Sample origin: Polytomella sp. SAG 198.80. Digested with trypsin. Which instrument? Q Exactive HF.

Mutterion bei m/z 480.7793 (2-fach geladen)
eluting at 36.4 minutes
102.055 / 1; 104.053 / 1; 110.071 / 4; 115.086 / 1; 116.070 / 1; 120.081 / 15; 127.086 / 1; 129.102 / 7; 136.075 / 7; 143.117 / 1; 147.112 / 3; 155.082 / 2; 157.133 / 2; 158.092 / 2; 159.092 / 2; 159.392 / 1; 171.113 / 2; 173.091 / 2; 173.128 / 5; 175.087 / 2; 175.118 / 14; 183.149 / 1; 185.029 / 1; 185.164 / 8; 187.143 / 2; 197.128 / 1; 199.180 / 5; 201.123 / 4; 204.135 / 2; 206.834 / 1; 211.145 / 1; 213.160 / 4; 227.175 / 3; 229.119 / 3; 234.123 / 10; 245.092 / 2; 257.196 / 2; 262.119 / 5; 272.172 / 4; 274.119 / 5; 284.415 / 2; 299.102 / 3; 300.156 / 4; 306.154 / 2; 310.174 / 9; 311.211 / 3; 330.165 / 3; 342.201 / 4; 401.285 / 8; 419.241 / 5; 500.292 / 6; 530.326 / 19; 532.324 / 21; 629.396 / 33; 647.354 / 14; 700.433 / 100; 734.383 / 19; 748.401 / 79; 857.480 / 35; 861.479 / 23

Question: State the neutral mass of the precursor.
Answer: Neutral mass = 2 × (m/z − 1.00728) = 959.544 Da.

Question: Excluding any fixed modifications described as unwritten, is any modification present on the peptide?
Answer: No, none to report.

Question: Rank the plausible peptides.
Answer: VLTDLLMR
Certainty: 99%

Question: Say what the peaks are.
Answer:
y1	175.118
y2	306.154
y3	419.241
y4	532.324
y5	647.354
y6	748.401
y7	861.479
b2	213.160
y1-NH3	158.092
a2	185.164
internal LTD	330.165
internal DLL	342.201
imm(M)	104.053

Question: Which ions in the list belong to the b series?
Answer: b2.

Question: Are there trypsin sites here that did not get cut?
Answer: Zero.

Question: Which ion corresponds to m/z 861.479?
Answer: It is y7 at m/z 861.479: the last 7 residues (LTDLLMR), charge 1+.

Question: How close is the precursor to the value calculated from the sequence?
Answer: With a calculated m/z of 480.7810, the error comes to -3.5 ppm.